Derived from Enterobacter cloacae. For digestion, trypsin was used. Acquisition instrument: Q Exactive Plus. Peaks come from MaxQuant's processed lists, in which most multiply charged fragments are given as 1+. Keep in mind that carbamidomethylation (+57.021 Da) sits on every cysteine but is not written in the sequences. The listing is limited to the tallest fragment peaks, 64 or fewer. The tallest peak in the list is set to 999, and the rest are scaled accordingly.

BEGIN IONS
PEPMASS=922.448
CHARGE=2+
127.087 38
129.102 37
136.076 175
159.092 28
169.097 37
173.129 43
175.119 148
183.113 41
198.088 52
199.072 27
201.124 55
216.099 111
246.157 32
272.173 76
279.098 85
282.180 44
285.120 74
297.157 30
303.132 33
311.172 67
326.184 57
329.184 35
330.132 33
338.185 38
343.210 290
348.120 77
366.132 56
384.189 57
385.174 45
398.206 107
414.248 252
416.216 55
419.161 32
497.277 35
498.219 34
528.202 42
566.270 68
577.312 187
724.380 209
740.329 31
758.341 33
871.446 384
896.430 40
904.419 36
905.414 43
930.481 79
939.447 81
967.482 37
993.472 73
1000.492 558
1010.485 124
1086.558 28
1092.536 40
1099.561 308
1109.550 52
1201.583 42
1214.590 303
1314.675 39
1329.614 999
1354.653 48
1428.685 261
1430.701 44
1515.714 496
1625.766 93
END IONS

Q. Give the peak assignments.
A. immonium Y (136.076), int(AP) (169.097), a2 (173.129), y1 (175.119), b2-H2O (183.113), int(SQ-H2O) (198.088), b2 (201.124), int(SQ) (216.099), y2 (246.157), int(SQS-H2O) (285.120), int(SQS) (303.132), b3-H2O (311.172), y3-NH3 (326.184), b3 (329.184), int(VDD) (330.132), y3 (343.210), b4-H2O (398.206), y4 (414.248), b4 (416.216), b5-H2O (497.277), y5 (577.312), y6 (724.380), y7 (871.446), y8 (1000.492), y9 (1099.561), y10 (1214.590), y11 (1329.614), y12 (1428.685), y13 (1515.714), y14-H2O (1625.766)

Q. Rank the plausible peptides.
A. ISQSVDDVEFFYAPAR
Probability correct: 0.99